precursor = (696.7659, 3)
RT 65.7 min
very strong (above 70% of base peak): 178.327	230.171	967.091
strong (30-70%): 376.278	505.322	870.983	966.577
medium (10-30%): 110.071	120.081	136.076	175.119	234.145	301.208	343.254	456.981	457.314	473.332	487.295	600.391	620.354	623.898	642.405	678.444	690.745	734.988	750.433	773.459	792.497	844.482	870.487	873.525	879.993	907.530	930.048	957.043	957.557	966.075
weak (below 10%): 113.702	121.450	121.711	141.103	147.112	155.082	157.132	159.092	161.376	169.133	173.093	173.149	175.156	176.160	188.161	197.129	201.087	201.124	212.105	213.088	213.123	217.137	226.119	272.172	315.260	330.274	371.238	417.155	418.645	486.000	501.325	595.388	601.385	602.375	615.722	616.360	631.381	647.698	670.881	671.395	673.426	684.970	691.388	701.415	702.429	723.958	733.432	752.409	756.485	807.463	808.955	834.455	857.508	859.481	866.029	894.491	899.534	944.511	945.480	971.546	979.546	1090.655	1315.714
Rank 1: (tmt)-IGLETVGVK(tmt)IN(deam)EK(tmt)
Match confidence: 99%
Next best: nothing close
Formula: C86[13C]12H169N18[15N]3O27
Calculated monoisotopic mass: 2087.2810 Da
Precursor mass error: -2.5 ppm
Share of listed intensity explained: 25%
Species: Homo sapiens
Measured neutral mass: 2087.276 Da
Fragment ions:
376.28: y1
505.32: y2
620.35: y3
733.43: y4
595.39: y6^2
623.90: y7^2
673.43: y8^2
723.96: y9^2
873.53: y12^2
343.25: b1
642.41: b4
899.53: b7
678.44: b9^2
734.99: b10^2
792.50: b11^2
315.26: a1
230.17: tag ion

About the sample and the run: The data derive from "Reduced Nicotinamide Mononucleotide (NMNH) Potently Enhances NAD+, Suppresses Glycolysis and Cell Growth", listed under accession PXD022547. Sample origin: Homo sapiens. Sample details: material: cultured cells. The proteins were cleaved with trypsin. The peptide ions were fragmented by HCD; the mass spectrometer was Orbitrap Fusion Lumos.